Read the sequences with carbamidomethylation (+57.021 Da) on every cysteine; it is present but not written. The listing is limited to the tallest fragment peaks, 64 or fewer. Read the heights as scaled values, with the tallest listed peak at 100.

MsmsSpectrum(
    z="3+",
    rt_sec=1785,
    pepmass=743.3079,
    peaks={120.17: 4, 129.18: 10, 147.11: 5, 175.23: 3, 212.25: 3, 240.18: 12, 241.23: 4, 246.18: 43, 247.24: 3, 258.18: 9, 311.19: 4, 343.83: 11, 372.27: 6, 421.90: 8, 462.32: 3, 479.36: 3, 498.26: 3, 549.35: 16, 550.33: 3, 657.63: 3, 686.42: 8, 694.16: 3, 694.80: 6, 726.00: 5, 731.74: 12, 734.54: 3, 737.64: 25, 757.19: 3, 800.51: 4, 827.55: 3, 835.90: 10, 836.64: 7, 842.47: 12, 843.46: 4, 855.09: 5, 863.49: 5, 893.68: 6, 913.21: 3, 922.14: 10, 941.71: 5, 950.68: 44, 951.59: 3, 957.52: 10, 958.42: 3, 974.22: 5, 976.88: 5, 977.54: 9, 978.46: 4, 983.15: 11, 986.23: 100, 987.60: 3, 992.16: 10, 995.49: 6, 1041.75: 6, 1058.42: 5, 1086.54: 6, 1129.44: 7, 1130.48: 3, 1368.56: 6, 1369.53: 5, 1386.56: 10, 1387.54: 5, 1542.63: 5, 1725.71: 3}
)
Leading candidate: EQAGGDATENFEDVGHSTDAR with a sodium ion in place of a proton (+21.982 Da); the site is not settled
Confidence in the match: 0.90
Lower-ranked matches: n/a
From protein: Cytochrome b5 (CYB5A, P00167)
Precursor neutral mass: 2226.902 Da
Assignments: 986.23 = y19(2+), 950.68 = y18(2+), 246.18 = y2, 737.64 = parent-H2O(3+), 549.35 = y5, 240.18 = b2-H2O, 842.47 = y8, 343.83 = y6(2+), 983.15 = b19-H2O(2+), 922.14 = y17(2+), 1386.56 = b13, 957.52 = y9, 992.16 = b19(2+), 835.90 = y15(2+), 258.18 = b2, 686.42 = y6, 421.90 = y8(2+), 1368.56 = b13-H2O, 893.68 = y16(2+), 372.27 = y7(2+), 1086.54 = y10, 995.49 = b10, 1387.54 = b13 13C, 1542.63 = b15, 800.51 = y14(2+), 311.19 = b3-H2O, 843.46 = y8 13C, 120.17 = immonium F, 175.23 = y1, 462.32 = y4, 958.42 = y9 13C, 550.33 = y5 13C, 479.36 = y9(2+), 498.26 = b10(2+), 734.54 = b14-H2O(2+)

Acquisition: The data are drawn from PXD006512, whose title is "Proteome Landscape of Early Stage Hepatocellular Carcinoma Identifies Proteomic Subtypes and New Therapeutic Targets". Taxonomy: Homo sapiens. Tissue lysed in T-PER, FASP tryptic digestion, high-pH reversed-phase tip fractionation into 6 fractions; nanoLC (C18, 78 min gradient) on Orbitrap Fusion, label-free DDA with HCD and ion-trap MS2. The protease used was trypsin. Instrument: Orbitrap Fusion; fragmentation: HCD. Fragment masses are of low resolution, good to about 0.5 m/z.